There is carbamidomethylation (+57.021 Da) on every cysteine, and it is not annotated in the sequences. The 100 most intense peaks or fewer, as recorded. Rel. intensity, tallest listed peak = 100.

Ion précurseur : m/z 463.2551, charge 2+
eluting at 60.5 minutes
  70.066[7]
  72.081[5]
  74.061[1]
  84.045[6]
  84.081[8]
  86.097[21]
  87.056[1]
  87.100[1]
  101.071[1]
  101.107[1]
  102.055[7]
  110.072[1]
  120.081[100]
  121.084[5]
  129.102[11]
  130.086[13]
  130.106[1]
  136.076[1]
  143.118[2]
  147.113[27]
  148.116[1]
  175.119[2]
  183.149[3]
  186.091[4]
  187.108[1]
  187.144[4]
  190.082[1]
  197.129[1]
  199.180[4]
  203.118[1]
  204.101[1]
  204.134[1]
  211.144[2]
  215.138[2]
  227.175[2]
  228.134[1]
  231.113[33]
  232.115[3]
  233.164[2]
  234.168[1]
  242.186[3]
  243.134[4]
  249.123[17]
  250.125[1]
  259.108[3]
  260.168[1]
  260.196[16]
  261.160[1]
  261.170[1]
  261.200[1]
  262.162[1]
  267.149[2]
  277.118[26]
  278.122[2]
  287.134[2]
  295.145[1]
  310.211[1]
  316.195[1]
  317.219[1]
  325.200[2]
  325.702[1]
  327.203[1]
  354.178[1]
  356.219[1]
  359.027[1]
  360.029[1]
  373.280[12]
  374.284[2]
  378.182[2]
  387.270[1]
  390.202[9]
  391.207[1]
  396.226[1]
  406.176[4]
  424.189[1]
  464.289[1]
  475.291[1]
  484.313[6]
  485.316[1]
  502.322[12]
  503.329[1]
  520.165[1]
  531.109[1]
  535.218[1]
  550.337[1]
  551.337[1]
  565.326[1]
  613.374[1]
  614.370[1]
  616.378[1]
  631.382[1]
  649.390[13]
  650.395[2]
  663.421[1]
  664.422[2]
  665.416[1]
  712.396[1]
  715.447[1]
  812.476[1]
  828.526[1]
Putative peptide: EFFELLK [very strong]
Elemental formula: C46H68N8O12; Precursor error: -0.0 ppm; Explained intensity: 78%; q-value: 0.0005; Protein match: Clathrin/coatomer adaptor adaptin-like N-terminal domain-containing protein (PTTT1_LOCUS17244, A0A8J9X3R0); Measured neutral mass: 924.496 Da; Order not fixed by the main ion series: E1-F2
Explained peaks:
mz,ion
84.045,imm E-H2O
84.081,imm K-NH3
86.097,imm L/I
87.100,imm L/I isotope
101.107,imm K
102.055,a1
120.081,imm F
121.084,imm F isotope
129.102,y1-H2O
130.086,y1-NH3
130.106,y1-H2O isotope
147.113,y1
148.116,y1 isotope
199.180,internal LL-CO
215.138,internal EL-CO
227.175,internal LL
242.186,y2-H2O
243.134,internal EL
249.123,a2
250.125,a2 isotope
259.108,b2-H2O
260.196,y2
261.200,y2 isotope
267.149,internal FF-CO
277.118,b2
278.122,b2 isotope
295.145,internal FF
316.195,y5-H2O++
325.200,y5++
325.702,y5++ isotope
356.219,internal ELL
373.280,y3
374.284,y3 isotope
390.202,internal FEL
391.207,internal FEL isotope
406.176,b3-H2O
424.189,b3
484.313,y4-H2O
485.316,y4-H2O isotope
502.322,y4
503.329,y4 isotope
535.218,b4-H2O
631.382,y5-H2O
649.390,y5
650.395,y5 isotope

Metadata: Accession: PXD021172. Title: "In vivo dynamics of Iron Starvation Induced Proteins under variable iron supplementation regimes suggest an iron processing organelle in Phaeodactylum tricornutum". Sample organism: Phaeodactylum tricornutum. Conditions of this sample: material: cells. The sample was digested using trypsin. MS/MS acquired on Q Exactive Plus.